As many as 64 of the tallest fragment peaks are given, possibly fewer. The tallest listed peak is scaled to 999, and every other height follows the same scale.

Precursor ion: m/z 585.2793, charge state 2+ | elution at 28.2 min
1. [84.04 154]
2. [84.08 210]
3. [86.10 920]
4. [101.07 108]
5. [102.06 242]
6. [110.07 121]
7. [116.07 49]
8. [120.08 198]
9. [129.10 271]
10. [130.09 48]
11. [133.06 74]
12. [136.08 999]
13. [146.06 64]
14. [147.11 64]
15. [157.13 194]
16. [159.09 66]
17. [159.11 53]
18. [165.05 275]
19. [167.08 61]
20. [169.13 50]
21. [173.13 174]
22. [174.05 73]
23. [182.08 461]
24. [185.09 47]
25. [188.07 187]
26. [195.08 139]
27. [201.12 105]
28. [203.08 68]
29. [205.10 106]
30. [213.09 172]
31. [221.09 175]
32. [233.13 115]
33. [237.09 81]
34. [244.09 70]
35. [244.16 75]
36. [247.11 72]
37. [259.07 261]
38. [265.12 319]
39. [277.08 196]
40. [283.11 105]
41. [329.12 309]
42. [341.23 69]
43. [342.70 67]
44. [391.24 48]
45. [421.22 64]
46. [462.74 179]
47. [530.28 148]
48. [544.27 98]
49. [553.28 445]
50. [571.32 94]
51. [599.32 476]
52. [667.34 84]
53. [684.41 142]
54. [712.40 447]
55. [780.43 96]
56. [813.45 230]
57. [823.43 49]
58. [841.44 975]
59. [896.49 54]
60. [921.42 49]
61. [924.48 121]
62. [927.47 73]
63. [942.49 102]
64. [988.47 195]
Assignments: 182.08 is y1+, 329.12 is y2+, 341.23 is b3+, 599.32 is b5+, 712.40 is b6+, 841.44 is b7+, 421.22 is b7++, 988.47 is b8+, 265.12 is y2-CH4SO+, 823.43 is b7-H2O+, 924.48 is b8-CH4SO+, 157.13 is a2+, 571.32 is a5+, 684.41 is a6+, 813.45 is a7+, 553.28 is prec-CH4SO++, 259.07 is int. EM(+15.99)-H2O, 277.08 is int. EM(+15.99), 84.04 is immonium E-H2O, 86.10 is immonium L/I, 102.06 is immonium E, 136.08 is immonium Y
Sequences that fit:
#1 ALREELEM(+15.99)Y [confident]
Calculated mass: 1168.5434 Da; Mass error: +0.5 ppm; Bonds covered: 5 of 8; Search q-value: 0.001; Protein: cAMP-responsive element-binding protein-like 2 (CREBL2, O60519); Protein's organism: Homo sapiens; Neutral mass: 1168.544 Da

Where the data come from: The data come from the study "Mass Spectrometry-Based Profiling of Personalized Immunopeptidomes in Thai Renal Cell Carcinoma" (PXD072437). The sample is from Homo sapiens. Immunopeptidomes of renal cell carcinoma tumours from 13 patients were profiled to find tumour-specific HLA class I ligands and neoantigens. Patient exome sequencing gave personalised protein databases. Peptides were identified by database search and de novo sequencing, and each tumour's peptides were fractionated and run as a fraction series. Conditions of this sample: material: kidney tumour tissue; clinical group: renal cell carcinoma; extract: HLA class I immunopeptides (W6/32 immunoprecipitation); fraction: 3. The peptides were not produced by a protease digestion step. The peptides were measured on Q Exactive HF.